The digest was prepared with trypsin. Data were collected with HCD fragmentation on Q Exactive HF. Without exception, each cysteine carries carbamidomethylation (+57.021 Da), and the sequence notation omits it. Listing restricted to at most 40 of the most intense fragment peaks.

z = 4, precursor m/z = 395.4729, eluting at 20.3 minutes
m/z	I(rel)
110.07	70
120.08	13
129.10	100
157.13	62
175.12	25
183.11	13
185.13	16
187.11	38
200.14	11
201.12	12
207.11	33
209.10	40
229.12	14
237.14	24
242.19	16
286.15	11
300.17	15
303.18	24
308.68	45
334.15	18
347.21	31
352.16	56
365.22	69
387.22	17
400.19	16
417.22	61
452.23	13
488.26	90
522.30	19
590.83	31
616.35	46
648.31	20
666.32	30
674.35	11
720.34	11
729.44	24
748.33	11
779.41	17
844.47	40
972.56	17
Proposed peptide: ALDVHAKDLKANGAR
Estimated probability: 99%
Chemical formula: C67H115N23O21
Matched intensity: 71%
Backbone bonds with an ion: 11 of 14
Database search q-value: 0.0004
Observed mass: 1577.862 Da
Order taken from the database: A1-L2, D3-V4, G13-A14
Peaks accounted for:
  488.26 y5
  110.07 H immonium
  365.22 y7 2+
  157.13 a2
  417.22 y4
  352.16 internal DVH
  616.35 y6
  308.68 y6 2+
  844.47 y8
  209.10 internal HA
  590.83 y11 2+
  175.12 y1
  303.18 y3
  729.44 y7
  237.14 internal VH
  522.30 y10 2+
  972.56 y9
  400.19 y4-NH3
  242.19 internal LK
  185.13 b2
  300.17 y6-NH3 2+
  229.12 internal LD
  452.23 internal HAKD
  201.12 internal LD-CO
  200.14 internal AK
  286.15 y3-NH3